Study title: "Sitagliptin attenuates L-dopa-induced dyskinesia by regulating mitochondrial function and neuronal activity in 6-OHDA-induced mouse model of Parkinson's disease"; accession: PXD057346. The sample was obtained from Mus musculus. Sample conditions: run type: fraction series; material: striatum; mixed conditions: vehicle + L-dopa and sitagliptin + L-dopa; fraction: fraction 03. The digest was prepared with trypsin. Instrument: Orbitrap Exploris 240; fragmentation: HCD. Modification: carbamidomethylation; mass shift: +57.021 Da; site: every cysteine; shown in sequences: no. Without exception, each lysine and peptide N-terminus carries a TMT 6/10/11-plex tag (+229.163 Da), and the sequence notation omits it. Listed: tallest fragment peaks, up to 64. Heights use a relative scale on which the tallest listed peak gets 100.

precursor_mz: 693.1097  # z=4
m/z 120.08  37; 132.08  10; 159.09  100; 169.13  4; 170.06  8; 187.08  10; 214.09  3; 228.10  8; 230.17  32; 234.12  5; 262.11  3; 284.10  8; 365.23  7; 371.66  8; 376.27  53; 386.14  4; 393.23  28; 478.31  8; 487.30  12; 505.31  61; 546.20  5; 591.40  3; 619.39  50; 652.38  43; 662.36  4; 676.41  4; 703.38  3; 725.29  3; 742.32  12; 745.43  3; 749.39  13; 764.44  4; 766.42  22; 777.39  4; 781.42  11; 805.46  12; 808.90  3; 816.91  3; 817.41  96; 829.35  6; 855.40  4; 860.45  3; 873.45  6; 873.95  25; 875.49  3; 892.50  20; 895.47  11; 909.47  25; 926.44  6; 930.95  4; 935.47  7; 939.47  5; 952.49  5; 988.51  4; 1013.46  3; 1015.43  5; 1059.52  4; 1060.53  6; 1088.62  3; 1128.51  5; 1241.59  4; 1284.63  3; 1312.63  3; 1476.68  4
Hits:
* YIIWSPVCRNDIAWNFEK (confidence 0.99)
Modified residues: only the fixed ones | Monoisotopic mass: 2768.4514 Da | Precursor mass error: -15.1 ppm | Explained intensity: 80% | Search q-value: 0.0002 | From protein: Glutathione peroxidase 1 (Gpx1, P11352) | Location: 147-164 | Measured neutral mass: 2768.410 Da | Order not fixed by the main ion series: P6-V7, C8-D11
Ion assignments:
- 120.08: Imm-F
- 159.09: Imm-W
- 230.17: cleaved tag
- 234.12: int(NF-CO)
- 262.11: int(NF)
- 365.23: a1
- 376.27: y1
- 393.23: b1
- 478.31: a2
- 487.30: y2-H2O
- 505.31: y2
- 546.20: int(CRND)
- 591.40: a3
- 619.39: b3
- 652.38: y3
- 742.32: int(PVCRND)
- 749.39: y4-NH3
- 766.42: y4
- 805.46: b4
- 808.90: b11-NH3²⁺
- 817.41: b11²⁺
- 873.95: b12²⁺
- 892.50: b5
- 909.47: b13²⁺
- 930.95: y13-NH3²⁺
- 935.47: y5-NH3
- 939.47: y13²⁺
- 952.49: y5
- 1059.52: b15²⁺
- 1088.62: b7